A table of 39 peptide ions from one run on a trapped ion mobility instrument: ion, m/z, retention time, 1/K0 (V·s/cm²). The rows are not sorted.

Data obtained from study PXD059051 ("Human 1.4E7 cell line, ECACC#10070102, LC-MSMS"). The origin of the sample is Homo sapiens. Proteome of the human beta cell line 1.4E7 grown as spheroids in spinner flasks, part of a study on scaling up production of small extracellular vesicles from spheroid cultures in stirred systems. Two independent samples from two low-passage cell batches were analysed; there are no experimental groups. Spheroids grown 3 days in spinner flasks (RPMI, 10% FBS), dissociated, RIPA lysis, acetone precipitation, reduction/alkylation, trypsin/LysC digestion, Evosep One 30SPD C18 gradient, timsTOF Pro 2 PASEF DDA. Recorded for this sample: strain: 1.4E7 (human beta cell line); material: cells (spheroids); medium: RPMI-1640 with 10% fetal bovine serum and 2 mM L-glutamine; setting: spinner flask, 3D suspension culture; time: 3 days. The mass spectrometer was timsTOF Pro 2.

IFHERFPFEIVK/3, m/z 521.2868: 32.4 min, 1/K0 0.849
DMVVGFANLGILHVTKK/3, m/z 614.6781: 36.9 min, 1/K0 0.846
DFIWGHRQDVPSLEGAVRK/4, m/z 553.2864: 29.0 min, 1/K0 0.827
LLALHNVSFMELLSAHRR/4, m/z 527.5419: 36.3 min, 1/K0 0.783
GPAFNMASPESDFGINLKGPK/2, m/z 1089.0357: 34.1 min, 1/K0 1.212
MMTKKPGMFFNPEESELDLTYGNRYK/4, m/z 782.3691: 31.2 min, 1/K0 1.019
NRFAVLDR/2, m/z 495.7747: 16.2 min, 1/K0 0.813
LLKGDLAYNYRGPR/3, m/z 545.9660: 18.6 min, 1/K0 0.860
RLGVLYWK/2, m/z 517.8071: 27.4 min, 1/K0 0.848
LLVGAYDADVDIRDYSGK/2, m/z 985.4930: 31.8 min, 1/K0 1.205
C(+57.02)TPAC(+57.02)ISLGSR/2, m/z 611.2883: 18.4 min, 1/K0 0.893
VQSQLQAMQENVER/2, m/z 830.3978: 21.3 min, 1/K0 1.038
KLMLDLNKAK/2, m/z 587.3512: 16.5 min, 1/K0 0.925
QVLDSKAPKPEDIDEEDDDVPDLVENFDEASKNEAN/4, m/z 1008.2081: 34.3 min, 1/K0 0.932
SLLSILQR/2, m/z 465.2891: 36.2 min, 1/K0 0.798
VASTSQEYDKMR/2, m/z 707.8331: 8.9 min, 1/K0 0.992
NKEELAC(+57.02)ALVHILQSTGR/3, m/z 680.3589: 40.6 min, 1/K0 0.929
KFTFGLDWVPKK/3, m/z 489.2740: 32.6 min, 1/K0 0.772
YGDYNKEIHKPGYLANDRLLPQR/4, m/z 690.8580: 20.5 min, 1/K0 0.951
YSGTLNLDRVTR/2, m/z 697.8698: 19.5 min, 1/K0 0.978
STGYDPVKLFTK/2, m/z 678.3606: 29.2 min, 1/K0 0.974
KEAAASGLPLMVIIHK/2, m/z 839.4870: 33.4 min, 1/K0 1.062
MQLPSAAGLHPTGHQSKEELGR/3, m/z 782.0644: 18.5 min, 1/K0 0.973
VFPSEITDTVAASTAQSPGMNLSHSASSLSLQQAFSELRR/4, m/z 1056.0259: 40.5 min, 1/K0 1.186
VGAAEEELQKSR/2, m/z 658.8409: 9.4 min, 1/K0 0.952
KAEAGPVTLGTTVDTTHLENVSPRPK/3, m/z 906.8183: 23.3 min, 1/K0 1.107
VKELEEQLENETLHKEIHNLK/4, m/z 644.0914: 24.2 min, 1/K0 0.849
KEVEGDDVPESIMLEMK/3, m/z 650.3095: 32.9 min, 1/K0 0.918
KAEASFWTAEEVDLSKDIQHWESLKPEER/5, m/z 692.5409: 39.6 min, 1/K0 0.897
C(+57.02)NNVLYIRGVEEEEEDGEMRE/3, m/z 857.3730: 28.2 min, 1/K0 0.939
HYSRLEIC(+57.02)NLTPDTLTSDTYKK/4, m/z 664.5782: 27.0 min, 1/K0 0.932
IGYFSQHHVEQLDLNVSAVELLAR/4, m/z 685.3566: 38.7 min, 1/K0 0.949
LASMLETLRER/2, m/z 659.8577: 26.4 min, 1/K0 0.981
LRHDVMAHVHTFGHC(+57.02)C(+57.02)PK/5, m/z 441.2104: 11.2 min, 1/K0 0.785
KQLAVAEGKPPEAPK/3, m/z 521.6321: 10.3 min, 1/K0 0.884
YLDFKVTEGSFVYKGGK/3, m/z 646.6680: 30.0 min, 1/K0 0.900
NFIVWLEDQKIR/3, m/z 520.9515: 38.9 min, 1/K0 0.816
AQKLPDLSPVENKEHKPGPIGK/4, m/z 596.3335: 16.5 min, 1/K0 0.827
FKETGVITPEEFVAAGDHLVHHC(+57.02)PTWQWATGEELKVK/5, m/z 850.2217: 37.8 min, 1/K0 1.058